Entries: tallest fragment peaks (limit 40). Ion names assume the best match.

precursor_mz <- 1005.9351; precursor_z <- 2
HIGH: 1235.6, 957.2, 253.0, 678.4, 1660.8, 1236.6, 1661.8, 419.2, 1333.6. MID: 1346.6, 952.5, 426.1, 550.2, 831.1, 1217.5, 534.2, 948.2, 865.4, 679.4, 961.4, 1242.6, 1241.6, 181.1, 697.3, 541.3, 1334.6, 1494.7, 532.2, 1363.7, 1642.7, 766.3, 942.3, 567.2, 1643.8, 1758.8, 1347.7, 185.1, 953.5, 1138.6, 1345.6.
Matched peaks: y6 at 534.2, y7 at 697.3, y12 at 1333.6, y16 at 1758.8, b2 at 253.0, b5 at 550.2, b6 at 678.4, b8 at 961.4, y8-H3PO4 at 766.3, y9-H3PO4 at 865.4, y10-H3PO4 at 952.5, y11-H3PO4 at 1138.6, y12-H3PO4 at 1235.6, y13-H3PO4 at 1363.7, y16-H3PO4 at 1660.8, b5-H2O at 532.2, b13-H3PO4 at 1494.7, y5 or b4-H2O at 419.2, y16-H3PO4²⁺ or y15²⁺ at 831.1, parent-H3PO4²⁺ at 957.2, b6 isotope at 679.4, y10-H3PO4 isotope at 953.5, y12 isotope at 1334.6
Leading candidate: HDPSLQPWSVS[Phospho]YDGGSAK (70%); alternatively HDPSLQPWS[Phospho]VSYDGGSAK (25%)
The doubt is over which residue is modified.
Observed mass: 2009.856 Da

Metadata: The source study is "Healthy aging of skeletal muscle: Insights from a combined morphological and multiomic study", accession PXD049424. Sample: Homo sapiens. Experimental condition: material: skeletal muscle biopsy; clinical group: healthy (no neuromuscular disorder); extract: whole tissue protein lysate, tryptic digest. The protease here was trypsin. MS instrument: Orbitrap Fusion Lumos | fragmentation: HCD. MS2 resolution: low (0.5 m/z tolerance).